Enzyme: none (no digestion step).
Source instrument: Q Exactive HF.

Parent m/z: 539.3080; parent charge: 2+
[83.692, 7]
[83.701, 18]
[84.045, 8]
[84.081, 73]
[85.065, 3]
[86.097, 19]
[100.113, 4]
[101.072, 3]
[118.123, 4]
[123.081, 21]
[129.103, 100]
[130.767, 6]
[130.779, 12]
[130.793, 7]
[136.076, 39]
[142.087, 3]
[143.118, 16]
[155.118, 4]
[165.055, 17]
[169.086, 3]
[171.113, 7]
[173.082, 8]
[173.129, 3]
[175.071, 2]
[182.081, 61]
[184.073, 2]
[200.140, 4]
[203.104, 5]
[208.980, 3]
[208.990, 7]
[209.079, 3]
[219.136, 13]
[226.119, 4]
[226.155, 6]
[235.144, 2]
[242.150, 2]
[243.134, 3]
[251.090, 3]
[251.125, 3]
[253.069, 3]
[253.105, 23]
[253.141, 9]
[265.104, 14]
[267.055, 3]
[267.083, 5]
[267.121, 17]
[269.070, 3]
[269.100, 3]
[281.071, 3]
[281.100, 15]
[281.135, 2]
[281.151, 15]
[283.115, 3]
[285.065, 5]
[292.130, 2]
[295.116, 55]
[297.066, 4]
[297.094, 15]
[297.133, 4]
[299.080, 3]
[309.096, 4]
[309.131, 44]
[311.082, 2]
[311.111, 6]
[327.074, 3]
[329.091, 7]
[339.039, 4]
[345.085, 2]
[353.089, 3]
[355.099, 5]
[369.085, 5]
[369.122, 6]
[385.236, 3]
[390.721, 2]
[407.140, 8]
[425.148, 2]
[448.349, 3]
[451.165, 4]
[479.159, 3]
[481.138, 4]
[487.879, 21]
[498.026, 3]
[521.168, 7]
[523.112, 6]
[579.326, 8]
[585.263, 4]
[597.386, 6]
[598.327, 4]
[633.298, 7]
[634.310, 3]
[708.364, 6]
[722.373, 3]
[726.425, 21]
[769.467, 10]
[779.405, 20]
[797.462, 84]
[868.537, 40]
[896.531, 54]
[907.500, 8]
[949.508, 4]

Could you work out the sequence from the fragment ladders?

A neutral mass of 1076.601 Da follows from the precursor at m/z 539.3080 with charge 2+.

From a start of water plus a proton (19.018), the y ions read from the C-terminal end:
y1 182.081: +163.063 = Y
y2 281.151: +99.070 = V
y? 722.373: +441.222 = unidentified residues
y? 949.508: +227.135 = a gap, perhaps A + R, or L/I + N, or Q + V
Going from the last y ion to the whole peptide (MH+): 128.10 = K

Reading the b ions from the N-terminus, with a proton (1.007) as the start:
b2 200.140: +199.133 = a gap, perhaps A + K
b? 597.386: +397.246 = unidentified residues
b? 726.425: +129.039 = E
b? 797.462: +71.037 = A
b? 896.531: +99.069 = V
Beyond the last b ion, up to the whole peptide (MH+, less water): 163.07 = Y

From b 200.140, y 949.508 and the neutral mass: 71.03 = A
From b 200.140, y 722.373 and the neutral mass: 156.10 = R
From b 597.386, y 722.373 and the neutral mass: 241.14 = a gap, perhaps L/I + Q

Combined: KAR(241.14 Da)EAVY. These steps give only the mass of each gap.

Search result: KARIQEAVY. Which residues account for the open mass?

- IQ: calculated 241.143, observed 241.14
The whole peptide comes to 1076.598 Da, against 1076.601 measured.

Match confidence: very strong
Explained peaks: b7 = 797.462, imm(K-NH3) = 84.081, y1 = 182.081, b8 = 896.531, a8 = 868.537, imm(Y) = 136.076, b6 = 726.425, imm(L/I) = 86.097, y2 = 281.151, a7 = 769.467, imm(E-H2O) = 84.045, b5 = 597.386, y8 = 949.508, b2 = 200.140, imm(Q) = 101.072, y6 = 722.373, b7-NH3²⁺ = 390.721